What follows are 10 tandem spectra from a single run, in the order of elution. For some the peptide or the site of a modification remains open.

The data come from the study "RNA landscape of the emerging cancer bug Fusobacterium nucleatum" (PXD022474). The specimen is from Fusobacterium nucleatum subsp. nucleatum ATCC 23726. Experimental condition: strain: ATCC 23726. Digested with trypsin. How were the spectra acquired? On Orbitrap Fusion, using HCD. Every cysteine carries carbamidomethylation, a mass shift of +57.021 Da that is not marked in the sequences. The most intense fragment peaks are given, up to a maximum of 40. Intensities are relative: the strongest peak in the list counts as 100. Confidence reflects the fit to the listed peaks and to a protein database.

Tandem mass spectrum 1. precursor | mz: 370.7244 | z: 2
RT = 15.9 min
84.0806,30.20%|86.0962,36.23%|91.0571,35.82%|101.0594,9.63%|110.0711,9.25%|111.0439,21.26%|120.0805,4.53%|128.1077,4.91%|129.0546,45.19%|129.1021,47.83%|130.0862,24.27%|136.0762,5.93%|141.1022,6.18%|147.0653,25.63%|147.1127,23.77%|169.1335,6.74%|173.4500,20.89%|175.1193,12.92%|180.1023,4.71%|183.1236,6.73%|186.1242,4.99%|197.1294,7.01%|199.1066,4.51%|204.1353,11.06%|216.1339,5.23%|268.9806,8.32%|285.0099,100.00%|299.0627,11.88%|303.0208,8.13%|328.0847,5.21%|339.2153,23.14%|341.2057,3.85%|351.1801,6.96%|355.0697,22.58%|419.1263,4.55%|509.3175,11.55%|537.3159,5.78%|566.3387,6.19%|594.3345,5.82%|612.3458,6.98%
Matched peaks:
84.0806 → Imm-K-NH3
129.1021 → y1-H2O
130.0862 → y1-NH3
147.1127 → y1
183.1236 → b1
186.1242 → y2-H2O
204.1353 → y2
339.2153 → b3
509.3175 → a5
537.3159 → b5
566.3387 → a6
594.3345 → b6
Sequences that fit: {"(+26.02)-RVGPTGK": 0.80, "none of these": 0.20}
Neutral mass: 739.434 Da

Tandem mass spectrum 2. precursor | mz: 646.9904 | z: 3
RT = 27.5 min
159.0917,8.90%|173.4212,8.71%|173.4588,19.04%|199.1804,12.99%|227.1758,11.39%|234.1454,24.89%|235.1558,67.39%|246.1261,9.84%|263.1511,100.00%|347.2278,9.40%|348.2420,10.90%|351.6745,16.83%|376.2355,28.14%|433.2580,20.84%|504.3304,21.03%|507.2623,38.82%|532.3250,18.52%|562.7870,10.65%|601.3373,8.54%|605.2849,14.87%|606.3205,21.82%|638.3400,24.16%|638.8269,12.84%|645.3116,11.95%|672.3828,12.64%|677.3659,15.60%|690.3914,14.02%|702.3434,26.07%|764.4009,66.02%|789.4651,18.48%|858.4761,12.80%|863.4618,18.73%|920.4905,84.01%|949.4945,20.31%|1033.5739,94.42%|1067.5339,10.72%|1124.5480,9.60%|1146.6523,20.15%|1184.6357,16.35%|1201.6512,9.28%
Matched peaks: none made
Sequences that fit: none found
Neutral mass: 1937.949 Da

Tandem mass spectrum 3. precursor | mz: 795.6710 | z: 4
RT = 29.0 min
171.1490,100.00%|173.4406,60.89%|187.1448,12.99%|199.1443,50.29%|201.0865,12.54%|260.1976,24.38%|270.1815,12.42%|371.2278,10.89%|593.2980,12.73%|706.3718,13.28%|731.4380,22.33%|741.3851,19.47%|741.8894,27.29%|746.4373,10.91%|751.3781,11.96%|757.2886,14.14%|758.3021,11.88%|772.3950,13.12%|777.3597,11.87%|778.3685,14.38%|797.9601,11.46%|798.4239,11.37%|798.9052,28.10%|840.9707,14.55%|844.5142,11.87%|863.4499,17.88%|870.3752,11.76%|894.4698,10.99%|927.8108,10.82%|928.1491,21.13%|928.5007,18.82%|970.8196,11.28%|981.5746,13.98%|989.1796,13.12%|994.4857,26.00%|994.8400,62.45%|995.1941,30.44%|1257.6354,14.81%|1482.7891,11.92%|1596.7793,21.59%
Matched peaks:
171.1490 → a2
199.1443 → b2
260.1976 → y2
270.1815 → b3
371.2278 → y3-H2O
741.3851 → y12^2
741.8894 → y12^2 iso1
798.9052 → y13^2
927.8108 → y24^3
928.1491 → y24^3 iso1
970.8196 → y25^3
1596.7793 → y13
Sequences that fit: {"VVAETSTRPVNTSIKN(+0.98)TSEFIRPFDEIK": 0.55, "none of these": 0.45}
Neutral mass: 3178.655 Da

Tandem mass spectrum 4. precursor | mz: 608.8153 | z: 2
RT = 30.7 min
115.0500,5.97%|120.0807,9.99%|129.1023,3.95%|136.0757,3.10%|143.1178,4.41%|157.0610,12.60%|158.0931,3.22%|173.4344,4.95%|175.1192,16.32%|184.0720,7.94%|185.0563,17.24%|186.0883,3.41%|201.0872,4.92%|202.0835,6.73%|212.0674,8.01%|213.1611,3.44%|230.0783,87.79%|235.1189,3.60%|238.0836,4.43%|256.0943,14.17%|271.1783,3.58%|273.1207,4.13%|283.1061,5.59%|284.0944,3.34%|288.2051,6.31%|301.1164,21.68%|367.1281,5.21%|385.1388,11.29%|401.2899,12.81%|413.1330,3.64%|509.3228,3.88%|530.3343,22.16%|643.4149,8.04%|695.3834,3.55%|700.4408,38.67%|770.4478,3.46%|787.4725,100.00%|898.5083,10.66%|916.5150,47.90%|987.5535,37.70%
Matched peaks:
158.0931 → y1-NH3
175.1192 → y1
201.0872 → internal AE
202.0835 → a2
212.0674 → b2-H2O
230.0783 → b2
271.1783 → y2-NH3
273.1207 → a3
283.1061 → b3-H2O
288.2051 → y2
301.1164 → b3
401.2899 → y3
413.1330 → b4-NH3
530.3343 → y4
643.4149 → y5
700.4408 → y6
770.4478 → y7-NH3
787.4725 → y7
898.5083 → y8-H2O
916.5150 → y8
987.5535 → y9
Sequences that fit: {"NN(+0.98)AESGIELLR": 0.75, "N(+0.98)NAESGIELLR": 0.20}
Neutral mass: 1215.616 Da

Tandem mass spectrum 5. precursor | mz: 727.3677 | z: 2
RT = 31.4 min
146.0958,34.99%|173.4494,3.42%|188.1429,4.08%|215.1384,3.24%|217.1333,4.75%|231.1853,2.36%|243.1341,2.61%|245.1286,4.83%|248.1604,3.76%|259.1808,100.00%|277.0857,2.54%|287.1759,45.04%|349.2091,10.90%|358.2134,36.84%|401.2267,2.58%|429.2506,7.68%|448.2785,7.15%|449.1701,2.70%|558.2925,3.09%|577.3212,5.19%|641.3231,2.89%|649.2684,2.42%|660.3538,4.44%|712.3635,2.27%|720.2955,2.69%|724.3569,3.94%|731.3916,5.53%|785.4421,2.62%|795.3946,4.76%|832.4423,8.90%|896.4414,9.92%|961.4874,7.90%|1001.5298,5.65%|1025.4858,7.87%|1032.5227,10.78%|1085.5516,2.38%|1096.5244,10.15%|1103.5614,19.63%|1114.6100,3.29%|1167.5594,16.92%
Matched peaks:
248.1604 → y2
259.1808 → a2
277.0857 → internal M(+15.99)E
287.1759 → b2
349.2091 → y3
358.2134 → b3
429.2506 → b4
448.2785 → y4
449.1701 → internal ETAM(+15.99)
558.2925 → b5
577.3212 → y5
660.3538 → y6-CH4SO
712.3635 → b7-H2O
724.3569 → y6
731.3916 → y7-CH4SO
795.3946 → y7
832.4423 → y8-CH4SO
896.4414 → y8
961.4874 → y9-CH4SO
1025.4858 → y9
1032.5227 → y10-CH4SO
1096.5244 → y10
1103.5614 → y11-CH4SO
1167.5594 → y11
Sequences that fit: {"(+26.02)-LFAAETAM(+15.99)EVTTK": 0.90}
Modified residues: an acetaldehyde adduct on the N-terminus and oxidation on M8 | Bond coverage: 10 of 12 | Neutral mass: 1452.721 Da

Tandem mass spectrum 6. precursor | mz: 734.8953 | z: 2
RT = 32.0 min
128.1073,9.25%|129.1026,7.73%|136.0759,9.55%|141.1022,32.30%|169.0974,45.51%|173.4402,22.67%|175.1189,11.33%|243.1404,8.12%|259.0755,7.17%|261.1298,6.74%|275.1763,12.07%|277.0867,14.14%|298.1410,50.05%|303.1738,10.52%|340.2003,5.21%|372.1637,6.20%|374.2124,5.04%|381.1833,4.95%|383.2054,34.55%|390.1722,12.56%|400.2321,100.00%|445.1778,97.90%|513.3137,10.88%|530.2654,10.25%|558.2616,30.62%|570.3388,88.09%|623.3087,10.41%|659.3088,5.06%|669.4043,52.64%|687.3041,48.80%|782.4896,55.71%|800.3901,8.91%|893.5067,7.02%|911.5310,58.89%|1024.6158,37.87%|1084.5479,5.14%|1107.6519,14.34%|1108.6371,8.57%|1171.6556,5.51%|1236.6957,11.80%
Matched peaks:
141.1022 → a2
169.0974 → b2
175.1189 → y1
259.0755 → internal EM(+15.99)-H2O
261.1298 → internal M(+15.99)L
277.0867 → internal EM(+15.99)
298.1410 → b3
303.1738 → y3
383.2054 → y4-NH3
390.1722 → internal EM(+15.99)L
400.2321 → y4
445.1778 → b4
513.3137 → y5
530.2654 → a5
558.2616 → b5
570.3388 → y6
623.3087 → b6-CH4SO
659.3088 → a6
669.4043 → y7
687.3041 → b6
782.4896 → y8
800.3901 → b7
911.5310 → y9
1024.6158 → y10
1107.6519 → y11-CH4SO
1171.6556 → y11
1236.6957 → y12-CH4SO
Sequences that fit: {"(+26.02)-AAEM(+15.99)LELVGIPGAR": 0.90}
Modified residues: an acetaldehyde adduct on the N-terminus and oxidation on M4 | Bond coverage: 11 of 13 | Neutral mass: 1467.776 Da

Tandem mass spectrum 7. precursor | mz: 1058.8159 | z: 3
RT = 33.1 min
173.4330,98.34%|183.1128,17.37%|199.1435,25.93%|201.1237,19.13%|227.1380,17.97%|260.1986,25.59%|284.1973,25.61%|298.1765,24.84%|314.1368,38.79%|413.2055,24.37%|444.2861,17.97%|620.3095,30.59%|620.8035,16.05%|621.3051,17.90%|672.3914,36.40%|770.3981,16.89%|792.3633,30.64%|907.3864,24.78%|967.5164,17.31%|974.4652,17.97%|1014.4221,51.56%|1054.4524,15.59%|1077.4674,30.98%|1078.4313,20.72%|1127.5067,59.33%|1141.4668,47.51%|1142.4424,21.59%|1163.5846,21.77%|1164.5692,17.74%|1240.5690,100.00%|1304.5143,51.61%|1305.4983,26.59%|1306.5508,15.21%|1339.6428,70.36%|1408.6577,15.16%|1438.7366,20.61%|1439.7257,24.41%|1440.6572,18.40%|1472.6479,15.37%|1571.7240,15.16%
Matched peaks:
183.1128 → internal VT-H2O
199.1435 → internal VV
201.1237 → internal VT
260.1986 → y2
620.3095 → y5
620.8035 → b10^2
621.3051 → b10^2 iso1
770.3981 → b13^2
792.3633 → y7
907.3864 → y8
1014.4221 → b8
1127.5067 → b9
1141.4668 → y10
1240.5690 → b10
1304.5143 → y11
1339.6428 → b11
1438.7366 → b12
Sequences that fit: {"KYSENYNDILVVTETVYSM(+15.99)DGDCAEIK picked at isotope +2": 0.90}
Modified residues: oxidation on M19 | Bond coverage: 12 of 26 | Neutral mass: 3173.426 Da (M+2 peak)

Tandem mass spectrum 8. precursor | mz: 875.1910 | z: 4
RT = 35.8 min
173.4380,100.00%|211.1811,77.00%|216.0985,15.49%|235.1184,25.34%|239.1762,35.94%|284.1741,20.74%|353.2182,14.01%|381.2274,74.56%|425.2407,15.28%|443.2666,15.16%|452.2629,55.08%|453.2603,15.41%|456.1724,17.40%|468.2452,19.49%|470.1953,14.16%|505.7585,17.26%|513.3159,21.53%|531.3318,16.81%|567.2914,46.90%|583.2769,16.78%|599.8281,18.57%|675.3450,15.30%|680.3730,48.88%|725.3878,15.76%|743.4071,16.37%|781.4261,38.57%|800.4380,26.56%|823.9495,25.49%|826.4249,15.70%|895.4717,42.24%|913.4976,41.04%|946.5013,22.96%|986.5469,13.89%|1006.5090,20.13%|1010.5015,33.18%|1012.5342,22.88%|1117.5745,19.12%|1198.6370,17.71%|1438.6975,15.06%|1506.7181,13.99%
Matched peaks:
211.1811 → a2
216.0985 → internal TN
235.1184 → internal PH
239.1762 → b2
284.1741 → y2
353.2182 → b3
381.2274 → y3
452.2629 → y4
468.2452 → b4
567.2914 → y5
599.8281 → b11^2
680.3730 → y6
725.3878 → b6-H2O
743.4071 → b6
781.4261 → y7
800.4380 → b7
895.4717 → y8
913.4976 → b8
1006.5090 → y9-NH3
1198.6370 → b11
1506.7181 → y27-H2O^2
Sequences that fit: {"(+26.02)-VLNDKFGIVEGLM(+15.99)TTIHAYTNDQNTLDAPHK": 0.40, "none of these": 0.60}
Neutral mass: 3496.735 Da

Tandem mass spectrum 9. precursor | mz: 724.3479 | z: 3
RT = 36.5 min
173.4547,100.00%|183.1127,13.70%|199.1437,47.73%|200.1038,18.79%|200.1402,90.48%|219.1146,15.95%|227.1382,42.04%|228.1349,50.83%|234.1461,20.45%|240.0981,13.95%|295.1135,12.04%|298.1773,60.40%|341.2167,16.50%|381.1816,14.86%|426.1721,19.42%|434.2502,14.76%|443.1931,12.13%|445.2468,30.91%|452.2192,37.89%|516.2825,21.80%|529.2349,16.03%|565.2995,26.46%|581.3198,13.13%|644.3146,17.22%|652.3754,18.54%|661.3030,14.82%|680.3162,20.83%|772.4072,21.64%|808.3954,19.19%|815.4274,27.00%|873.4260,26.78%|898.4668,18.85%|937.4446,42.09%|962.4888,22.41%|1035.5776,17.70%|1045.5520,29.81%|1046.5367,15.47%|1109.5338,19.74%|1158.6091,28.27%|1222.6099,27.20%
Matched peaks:
199.1437 → a2
227.1382 → b2
234.1461 → y2
298.1773 → b3
381.1816 → y3
443.1931 → internal QQAD
445.2468 → b4
452.2192 → y4
516.2825 → b5
565.2995 → y5
680.3162 → y6
772.4072 → b7
808.3954 → y7
937.4446 → y8
Sequences that fit: {"(+42.01)-ALAFAQQADYLEQDLAM(+15.99)SK": 0.90}
Modified residues: acetylation on the N-terminus and oxidation on M17 | Bond coverage: 12 of 18 | Neutral mass: 2170.022 Da

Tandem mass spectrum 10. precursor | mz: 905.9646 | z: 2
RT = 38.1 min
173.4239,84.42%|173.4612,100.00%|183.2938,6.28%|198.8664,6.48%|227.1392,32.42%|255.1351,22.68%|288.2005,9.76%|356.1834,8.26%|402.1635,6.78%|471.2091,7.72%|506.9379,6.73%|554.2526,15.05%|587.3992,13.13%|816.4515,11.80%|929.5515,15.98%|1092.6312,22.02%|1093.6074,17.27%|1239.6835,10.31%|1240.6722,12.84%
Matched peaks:
227.1392 → a2
255.1351 → b2
288.2005 → y2
356.1834 → b3
471.2091 → b4
554.2526 → b5-H2O
587.3992 → y5
816.4515 → y7
929.5515 → y8
1239.6835 → y10
Sequences that fit: {"(+26.02)-DLTDTFYLNDSIVLR": 0.85, "none of these": 0.15}
Modified residues: an acetaldehyde adduct on the N-terminus | Bond coverage: 8 of 14 | Neutral mass: 1809.915 Da